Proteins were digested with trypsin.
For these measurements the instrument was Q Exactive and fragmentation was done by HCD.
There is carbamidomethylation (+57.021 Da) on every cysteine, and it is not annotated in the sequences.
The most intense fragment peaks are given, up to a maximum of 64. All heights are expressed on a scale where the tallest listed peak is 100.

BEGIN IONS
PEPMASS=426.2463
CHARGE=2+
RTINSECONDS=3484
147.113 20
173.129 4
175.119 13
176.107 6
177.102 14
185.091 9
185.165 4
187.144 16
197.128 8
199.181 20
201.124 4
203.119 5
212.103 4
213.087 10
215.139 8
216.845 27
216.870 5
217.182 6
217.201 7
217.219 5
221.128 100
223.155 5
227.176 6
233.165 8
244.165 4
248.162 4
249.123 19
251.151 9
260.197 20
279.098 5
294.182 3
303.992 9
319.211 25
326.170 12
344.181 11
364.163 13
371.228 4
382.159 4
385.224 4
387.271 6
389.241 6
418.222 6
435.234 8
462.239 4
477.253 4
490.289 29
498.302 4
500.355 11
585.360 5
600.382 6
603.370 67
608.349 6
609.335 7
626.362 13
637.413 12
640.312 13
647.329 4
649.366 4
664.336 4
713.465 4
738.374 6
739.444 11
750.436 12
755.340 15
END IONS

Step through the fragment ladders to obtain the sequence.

Precursor record: m/z 426.2463 | charge 2+ | neutral mass 850.478 Da.

Series: y; read from: C-terminus; start: water plus a proton (19.018):
y1 147.113: +128.095 = K
y2 260.197: +113.084 = L/I
y3 389.241: +129.044 = E
y4 490.289: +101.048 = T
y5 603.370: +113.081 = L/I
y6 750.436: +147.066 = F
Last y ion to whole peptide (MH+): 101.05 = T

The peptide in the match is TFITELK, at 850.480 Da by calculation. The ladders do not distinguish L from I.

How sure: 0.99
Peak labels: a2+ at 221.13 | y5+ at 603.37 | y4+ at 490.29 | y2+ at 260.20 | y1+ at 147.11 | b2+ at 249.12 | y6+ at 750.44 | int ITE-H2O at 326.17 | int ITE at 344.18 | y3+ at 389.24 | y5-H2O+ at 585.36 | y3-H2O+ at 371.23